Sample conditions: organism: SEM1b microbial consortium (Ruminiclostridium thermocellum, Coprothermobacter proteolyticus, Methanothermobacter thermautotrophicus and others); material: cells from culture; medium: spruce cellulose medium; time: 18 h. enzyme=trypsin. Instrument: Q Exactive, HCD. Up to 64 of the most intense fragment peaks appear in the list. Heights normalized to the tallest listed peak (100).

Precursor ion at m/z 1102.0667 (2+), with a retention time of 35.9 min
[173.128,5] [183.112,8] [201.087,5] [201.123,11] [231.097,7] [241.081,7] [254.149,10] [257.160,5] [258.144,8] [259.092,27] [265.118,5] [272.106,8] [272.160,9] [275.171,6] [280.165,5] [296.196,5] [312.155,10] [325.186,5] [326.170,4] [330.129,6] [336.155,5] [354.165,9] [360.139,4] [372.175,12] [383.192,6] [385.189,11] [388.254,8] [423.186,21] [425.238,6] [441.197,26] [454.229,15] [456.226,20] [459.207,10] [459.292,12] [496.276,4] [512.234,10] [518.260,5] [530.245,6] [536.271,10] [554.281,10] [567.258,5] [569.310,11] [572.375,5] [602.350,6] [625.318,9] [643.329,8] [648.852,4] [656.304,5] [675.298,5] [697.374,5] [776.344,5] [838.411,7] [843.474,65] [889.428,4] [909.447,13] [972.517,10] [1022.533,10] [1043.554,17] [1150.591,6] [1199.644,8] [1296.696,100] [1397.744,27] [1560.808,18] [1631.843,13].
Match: EELSLAYTPGVAEPC(pam)LAIQK (0.75); or something unlisted (0.25)
Peak labels: int LS-CO at 173.128 | int LS-H2O at 183.112 | int AE at 201.087 | int LS at 201.123 | a2 at 231.097 | b2-H2O at 241.081 | int PGV at 254.149 | y2-H2O at 257.160 | y2-NH3 at 258.144 | b2 at 259.092 | int YT at 265.118 | int PC(pam) at 272.106 | int SLA at 272.160 | y2 at 275.171 | int PGVA at 325.186 | int AYT at 336.155 | b3-H2O at 354.165 | b3 at 372.175 | int PC(pam)L at 385.189 | y3 at 388.254 | b4-H2O at 441.197 | int PGVAE at 454.229 | int PC(pam)LA at 456.226 | b4 at 459.207 | y4 at 459.292 | b5-H2O at 554.281 | int PC(pam)LAI at 569.310 | y5 at 572.375 | b6-H2O at 625.318 | b6 at 643.329 | y12++ at 648.852 | y7 at 843.474 | b8-H2O at 889.428 | y8 at 972.517 | y9 at 1043.554 | y11 at 1199.644 | y12 at 1296.696 | y13 at 1397.744 | y14 at 1560.808 | y15 at 1631.843